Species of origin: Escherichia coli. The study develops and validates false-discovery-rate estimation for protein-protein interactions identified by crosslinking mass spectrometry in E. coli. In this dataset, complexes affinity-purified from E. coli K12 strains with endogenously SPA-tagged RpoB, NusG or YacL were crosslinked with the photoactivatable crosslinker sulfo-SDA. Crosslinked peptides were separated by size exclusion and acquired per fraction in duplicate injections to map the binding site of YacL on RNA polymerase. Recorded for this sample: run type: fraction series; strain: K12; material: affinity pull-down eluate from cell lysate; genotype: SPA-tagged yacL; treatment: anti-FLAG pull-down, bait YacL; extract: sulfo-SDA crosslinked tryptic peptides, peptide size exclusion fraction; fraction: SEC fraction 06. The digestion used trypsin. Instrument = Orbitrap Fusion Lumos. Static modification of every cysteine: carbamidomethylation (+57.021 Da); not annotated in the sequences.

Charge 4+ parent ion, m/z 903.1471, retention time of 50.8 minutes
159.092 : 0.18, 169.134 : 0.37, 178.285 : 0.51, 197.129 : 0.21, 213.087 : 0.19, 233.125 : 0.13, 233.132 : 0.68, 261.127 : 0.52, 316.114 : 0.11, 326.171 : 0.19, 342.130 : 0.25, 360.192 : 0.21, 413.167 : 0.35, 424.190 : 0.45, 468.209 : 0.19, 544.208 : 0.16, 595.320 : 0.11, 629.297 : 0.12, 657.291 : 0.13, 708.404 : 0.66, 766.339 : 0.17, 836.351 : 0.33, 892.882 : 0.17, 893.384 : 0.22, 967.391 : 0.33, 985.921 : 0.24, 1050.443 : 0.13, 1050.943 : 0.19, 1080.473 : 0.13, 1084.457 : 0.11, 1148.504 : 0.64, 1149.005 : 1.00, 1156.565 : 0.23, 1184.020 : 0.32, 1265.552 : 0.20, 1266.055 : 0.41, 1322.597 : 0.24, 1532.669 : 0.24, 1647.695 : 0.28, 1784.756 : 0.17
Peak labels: 595.320 y4 | 708.404 y5 +I | 1156.565 y9 | 1532.669 y12 +CSE | 1647.695 y13 +D | 1784.756 y14 +H | 892.882 y14^2 | 985.921 y15^2 +W | 1050.443 y16^2 +E | 1148.504 y18^2 +PV | 1184.020 y19^2 +A | 1265.552 y20^2 +Y | 261.127 b2 +M(ox)I | 424.190 b3 +Y | 836.351 b7 | 967.391 b8 +M | 1080.473 b9 +L | 197.129 b2-CH4SO | 360.192 b3-CH4SO | 233.132 a2 | 213.087 internal PD | 316.114 internal DEA | 326.171 internal PVE | 342.130 internal PDE | 413.167 internal PDEA | 544.208 internal PDEAM | 657.291 internal PDEAML | 159.092 immonium W | 893.384 y14^2 isotope | 1050.943 y16^2 isotope | 1149.005 y18^2 isotope | 1266.055 y20^2 isotope
Likeliest peptide: M(ox)IYPDEAMLYAPVEWHDCSEGFEDIRYEK, 99%
PTMs: oxidation on M1; Formula: C161H229N37O52S3; Monoisotopic mass: 3608.5574 Da; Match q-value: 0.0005; Neutral mass: 3608.559 Da